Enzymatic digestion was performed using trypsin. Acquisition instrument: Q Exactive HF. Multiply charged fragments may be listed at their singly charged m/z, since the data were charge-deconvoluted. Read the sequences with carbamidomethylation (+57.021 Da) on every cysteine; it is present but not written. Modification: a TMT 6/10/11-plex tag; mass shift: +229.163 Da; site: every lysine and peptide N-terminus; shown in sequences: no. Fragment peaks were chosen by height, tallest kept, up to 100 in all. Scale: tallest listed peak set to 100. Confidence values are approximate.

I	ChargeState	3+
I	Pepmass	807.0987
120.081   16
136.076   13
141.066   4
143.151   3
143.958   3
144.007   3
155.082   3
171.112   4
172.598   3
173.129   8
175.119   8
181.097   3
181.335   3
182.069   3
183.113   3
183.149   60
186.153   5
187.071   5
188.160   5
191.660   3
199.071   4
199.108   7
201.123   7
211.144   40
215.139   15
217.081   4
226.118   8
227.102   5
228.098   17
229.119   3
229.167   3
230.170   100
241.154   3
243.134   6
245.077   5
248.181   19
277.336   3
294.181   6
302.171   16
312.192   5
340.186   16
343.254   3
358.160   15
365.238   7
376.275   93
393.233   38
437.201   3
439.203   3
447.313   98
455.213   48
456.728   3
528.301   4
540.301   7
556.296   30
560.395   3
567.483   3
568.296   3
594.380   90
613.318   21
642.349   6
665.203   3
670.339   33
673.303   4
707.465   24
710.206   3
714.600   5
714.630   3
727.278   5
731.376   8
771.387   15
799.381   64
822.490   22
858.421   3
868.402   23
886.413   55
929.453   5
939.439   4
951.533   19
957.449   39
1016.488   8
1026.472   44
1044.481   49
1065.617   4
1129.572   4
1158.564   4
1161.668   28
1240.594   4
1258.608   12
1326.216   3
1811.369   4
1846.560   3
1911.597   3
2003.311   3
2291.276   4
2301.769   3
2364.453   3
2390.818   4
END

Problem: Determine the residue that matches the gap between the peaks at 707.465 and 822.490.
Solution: They sit 115.025 apart, and that matches aspartate (D) (residue mass 115.027).

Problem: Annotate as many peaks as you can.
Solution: 120.081 immonium F, 136.076 immonium Y, 171.112 internal TP-CO, 173.129 internal SI-CO, 181.097 internal TP-H2O, 183.113 internal SI-H2O, 183.149 internal PL-CO, 187.071 internal GE, 199.071 internal ES-H2O, 199.108 internal TP, 201.123 internal SI, 211.144 internal PL, 215.139 internal IT, 217.081 internal ES, 229.119 internal DL, 230.170 tag ion, 243.134 internal LE, 245.077 internal ED, 294.181 internal ITP-H2O, 302.171 internal SIT, 312.192 internal ITP, 340.186 internal PLE, 358.160 internal LED, 365.238 a1, 376.275 y1, 393.233 b1, 447.313 y2, 455.213 internal PLED, 528.301 a2, 556.296 b2, 568.296 internal PLEDL, 594.380 y3, 613.318 b3, 642.349 a4, 670.339 b4, 707.465 y4, 771.387 a5, 799.381 b5, 822.490 y5, 858.421 a6, 868.402 b6-H2O, 886.413 b6, 929.453 a7, 939.439 b7-H2O, 951.533 y6, 957.449 b7, 1016.488 a8, 1026.472 b8-H2O, 1044.481 b8, 1161.668 y8, 1240.594 b10-H2O, 1258.608 b10

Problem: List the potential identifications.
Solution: YYGGESASITPLEDLFAK, probability 0.99

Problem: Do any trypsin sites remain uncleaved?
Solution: No missed cleavages.